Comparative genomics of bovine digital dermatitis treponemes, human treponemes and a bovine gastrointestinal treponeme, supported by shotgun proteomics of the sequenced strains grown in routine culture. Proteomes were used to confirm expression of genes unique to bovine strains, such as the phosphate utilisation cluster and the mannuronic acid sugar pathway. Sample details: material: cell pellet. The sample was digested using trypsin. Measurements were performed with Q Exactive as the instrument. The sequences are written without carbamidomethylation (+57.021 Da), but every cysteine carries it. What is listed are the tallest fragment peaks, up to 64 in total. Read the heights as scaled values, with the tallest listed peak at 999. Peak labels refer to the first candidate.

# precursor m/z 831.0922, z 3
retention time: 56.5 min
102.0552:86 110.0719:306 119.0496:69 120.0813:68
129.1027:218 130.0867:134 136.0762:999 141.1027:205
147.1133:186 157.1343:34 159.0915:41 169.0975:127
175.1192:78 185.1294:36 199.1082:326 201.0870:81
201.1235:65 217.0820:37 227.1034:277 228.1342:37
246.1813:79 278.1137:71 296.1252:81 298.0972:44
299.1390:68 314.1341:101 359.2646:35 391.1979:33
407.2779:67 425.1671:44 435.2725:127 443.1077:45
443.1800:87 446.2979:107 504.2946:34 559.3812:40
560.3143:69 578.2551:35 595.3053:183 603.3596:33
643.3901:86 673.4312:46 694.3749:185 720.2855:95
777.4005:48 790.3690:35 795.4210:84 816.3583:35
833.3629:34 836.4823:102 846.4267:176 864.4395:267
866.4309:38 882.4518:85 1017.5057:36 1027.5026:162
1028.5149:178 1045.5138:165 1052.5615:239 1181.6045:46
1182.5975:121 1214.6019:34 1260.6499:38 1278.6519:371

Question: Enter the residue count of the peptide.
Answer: 22 amino acid residues.

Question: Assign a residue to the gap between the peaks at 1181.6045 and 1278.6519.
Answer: Delta = 97.0474; match: proline (P) (residue mass 97.0528).

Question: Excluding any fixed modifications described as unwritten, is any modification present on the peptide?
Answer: None.

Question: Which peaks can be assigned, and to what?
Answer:
y1	147.1133
y2	246.1813
y3	359.2646
y4	446.2979
y5	559.3812
y6	673.4312
y7	836.4823
y9	1052.5615
y10	1181.6045
y11	1278.6519
b2	185.1294
b4	435.2725
b5	595.3053
b6	694.3749
b7	795.4210
b8	882.4518
b9	1045.5138
y1-H2O	129.1027
y1-NH3	130.0867
y11-H2O	1260.6499
b7-H2O	777.4005
b8-H2O	864.4395
b9-H2O	1027.5026
a2	157.1343
a4	407.2779
int PA-CO	141.1027
int PA	169.0975
int PE-CO	199.1082
int VT	201.1235
int ES	217.0820
int PE	227.1034
int NL	228.1342
int YN	278.1137
int PES-H2O	296.1252
int HC	298.0972
int PES	314.1341
int YNL	391.1979
int PESE	443.1800
int PESEYN	720.2855
immonium E	102.0552
immonium H	110.0719
immonium Y	136.0762
b9-H2O 13C	1028.5149

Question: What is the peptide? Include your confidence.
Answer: ALLHCVTSYPAPESEYNLSLVK (confidence 99%)

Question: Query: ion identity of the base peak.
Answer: What appears at m/z 136.0762 is immonium Y, namely the immonium ion of tyrosine.